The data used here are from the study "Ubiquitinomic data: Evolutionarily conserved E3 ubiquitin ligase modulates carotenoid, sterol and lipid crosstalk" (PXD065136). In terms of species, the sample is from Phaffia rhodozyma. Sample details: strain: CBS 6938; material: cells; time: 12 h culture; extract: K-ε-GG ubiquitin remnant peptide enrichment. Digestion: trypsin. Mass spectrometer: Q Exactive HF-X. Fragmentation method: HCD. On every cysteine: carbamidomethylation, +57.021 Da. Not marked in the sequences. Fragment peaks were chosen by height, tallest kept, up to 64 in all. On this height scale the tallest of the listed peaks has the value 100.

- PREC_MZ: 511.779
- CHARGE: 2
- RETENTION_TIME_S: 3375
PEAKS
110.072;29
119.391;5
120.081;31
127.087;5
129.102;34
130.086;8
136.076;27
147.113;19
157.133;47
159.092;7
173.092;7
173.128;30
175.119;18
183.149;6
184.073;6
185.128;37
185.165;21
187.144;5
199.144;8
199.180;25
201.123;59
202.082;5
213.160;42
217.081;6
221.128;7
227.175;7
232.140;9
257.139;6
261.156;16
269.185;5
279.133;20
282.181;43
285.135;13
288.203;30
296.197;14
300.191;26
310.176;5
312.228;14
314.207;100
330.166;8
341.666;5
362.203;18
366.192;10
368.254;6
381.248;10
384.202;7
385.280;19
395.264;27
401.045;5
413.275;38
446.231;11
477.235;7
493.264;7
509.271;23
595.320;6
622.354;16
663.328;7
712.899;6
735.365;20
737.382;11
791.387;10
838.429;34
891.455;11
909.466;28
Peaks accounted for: 120.081 -> immonium F, 129.102 -> y1-H2O+, 130.086 -> y1-NH3+, 147.113 -> y1+, 157.133 -> a2+, 185.128 -> b2+, 261.156 -> y2+, 330.166 -> internal TDI, 362.203 -> y3+, 446.231 -> y8-H2O++, 477.235 -> internal TDIF, 509.271 -> y4+, 622.354 -> y5+, 737.382 -> y6+, 838.429 -> y7+, 891.455 -> y8-H2O+, 909.466 -> y8+
Best hit: IATDIFTNK 99%
Formula: C46H75N11O15 | Monoisotopic mass: 1021.5444 Da | Explained intensity: 31% | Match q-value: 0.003 | Measured neutral mass: 1021.543 Da | Cleavage: one end was not made by the enzyme | Stretches of unproven order: none